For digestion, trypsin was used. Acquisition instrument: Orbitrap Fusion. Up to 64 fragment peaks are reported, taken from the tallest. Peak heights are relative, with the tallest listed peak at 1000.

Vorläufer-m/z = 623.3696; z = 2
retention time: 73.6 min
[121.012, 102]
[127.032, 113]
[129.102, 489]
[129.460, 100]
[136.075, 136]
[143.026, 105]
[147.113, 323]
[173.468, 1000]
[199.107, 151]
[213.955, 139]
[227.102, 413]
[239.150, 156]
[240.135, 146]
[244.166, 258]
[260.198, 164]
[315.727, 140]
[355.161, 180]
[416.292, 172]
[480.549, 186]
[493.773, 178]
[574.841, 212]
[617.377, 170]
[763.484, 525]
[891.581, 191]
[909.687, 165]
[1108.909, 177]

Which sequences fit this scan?
PEQKPLHGVLK
Estimated probability: 0.99

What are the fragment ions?
y1-H2O+ at 129.102, y1+ at 147.113, a2+ at 199.107, b2+ at 227.102, y2+ at 260.198, b3+ at 355.161, b9++ at 493.773, y10++ at 574.841, int PLHGVL at 617.377, y7+ at 763.484, y8+ at 891.581

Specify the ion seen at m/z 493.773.
m/z 493.773 is labelled b9++, which refers to the first 9 residues (PEQKPLHGV), charge 2+.